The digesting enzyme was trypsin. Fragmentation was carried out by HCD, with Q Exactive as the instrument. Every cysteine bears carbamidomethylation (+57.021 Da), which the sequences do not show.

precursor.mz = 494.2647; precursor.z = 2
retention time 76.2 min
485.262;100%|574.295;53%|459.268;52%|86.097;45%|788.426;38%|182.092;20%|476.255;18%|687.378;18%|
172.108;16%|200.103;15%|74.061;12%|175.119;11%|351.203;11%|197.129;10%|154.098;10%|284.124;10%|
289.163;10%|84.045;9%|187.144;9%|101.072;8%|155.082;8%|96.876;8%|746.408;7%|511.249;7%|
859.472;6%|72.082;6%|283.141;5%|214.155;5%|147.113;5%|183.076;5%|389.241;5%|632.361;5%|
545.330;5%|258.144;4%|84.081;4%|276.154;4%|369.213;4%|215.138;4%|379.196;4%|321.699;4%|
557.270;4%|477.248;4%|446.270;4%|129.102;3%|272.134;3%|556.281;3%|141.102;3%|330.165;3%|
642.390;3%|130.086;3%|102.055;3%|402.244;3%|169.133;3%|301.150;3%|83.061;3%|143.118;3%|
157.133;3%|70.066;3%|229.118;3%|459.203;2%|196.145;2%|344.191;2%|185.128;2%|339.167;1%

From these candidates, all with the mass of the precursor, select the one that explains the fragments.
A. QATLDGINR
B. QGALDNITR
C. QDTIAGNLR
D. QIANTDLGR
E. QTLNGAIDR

Candidate A.

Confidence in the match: almost certain
Peak annotations: y1 (175.119), y2 (289.163), y3 (402.244), y4 (459.268), y5 (574.295), y6 (687.378), y6²⁺ (344.191), y7 (788.426), y8 (859.472), b2 (200.103), b3 (301.150), y2-NH3 (272.134), y5-H2O (556.281), y5-NH3 (557.270), b2-H2O (182.092), b2-NH3 (183.076), b3-H2O (283.141), b3-NH3 (284.124), b5-H2O (511.249), a1 (101.072), a2 (172.108), prec-H2O²⁺ (485.262), int. TL-CO (187.144), int. TL-H2O (197.129), int. TL (215.138), int. LD (229.118), int. TLD (330.165), imm. T (74.061), imm. Q-NH3 (84.045), imm. L/I (86.097)